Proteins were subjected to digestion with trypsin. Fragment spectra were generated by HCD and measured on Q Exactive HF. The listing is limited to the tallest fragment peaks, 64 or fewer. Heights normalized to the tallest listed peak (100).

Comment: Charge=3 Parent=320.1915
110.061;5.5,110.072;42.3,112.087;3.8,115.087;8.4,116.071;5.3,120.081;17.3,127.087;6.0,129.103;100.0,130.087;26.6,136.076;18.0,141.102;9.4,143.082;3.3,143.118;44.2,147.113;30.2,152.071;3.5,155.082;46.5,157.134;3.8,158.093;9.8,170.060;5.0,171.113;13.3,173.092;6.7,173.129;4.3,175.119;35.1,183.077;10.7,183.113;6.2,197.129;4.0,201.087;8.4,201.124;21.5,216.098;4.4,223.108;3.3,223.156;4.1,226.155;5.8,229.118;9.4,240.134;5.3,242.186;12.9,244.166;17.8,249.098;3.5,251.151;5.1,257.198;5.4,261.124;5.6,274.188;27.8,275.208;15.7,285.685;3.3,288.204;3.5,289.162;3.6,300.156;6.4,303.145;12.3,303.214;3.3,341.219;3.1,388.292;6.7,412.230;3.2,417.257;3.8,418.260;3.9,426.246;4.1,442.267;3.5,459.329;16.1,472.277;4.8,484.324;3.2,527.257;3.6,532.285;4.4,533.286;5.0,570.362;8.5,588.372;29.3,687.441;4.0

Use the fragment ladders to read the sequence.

Charge 3+ and m/z 320.1915 put the neutral mass of the precursor at 957.553 Da.

Starting from water plus a proton (19.018), the y series reads from the C-terminus:
y1 147.113: +128.095 = K
y2 275.208: +128.095 = K
y3 388.292: +113.084 = L/I
y4 459.329: +71.037 = A
y5 588.372: +129.043 = E
y6 687.441: +99.069 = V
Step from the last y ion to MH+: 271.12 = a gap, perhaps D + R

Partial sequence: (271.12 Da)VEALKK. I and L are not distinguished.

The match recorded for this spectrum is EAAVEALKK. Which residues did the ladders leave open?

271.12: EAA, 271.117 by calculation
The whole peptide comes to 957.549 Da, against 957.553 measured.

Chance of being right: 0.99
Peak labels: 129.103 = y1-H2O | 130.087 = y1-NH3 | 147.113 = y1 | 173.092 = a2 | 183.077 = b2-H2O | 201.087 = b2 | 257.198 = y2-H2O | 275.208 = y2 | 285.685 = y5-H2O²⁺ | 300.156 = int(AVE) | 388.292 = y3 | 442.267 = int(EALK) | 459.329 = y4 | 570.362 = y5-H2O | 588.372 = y5 | 687.441 = y6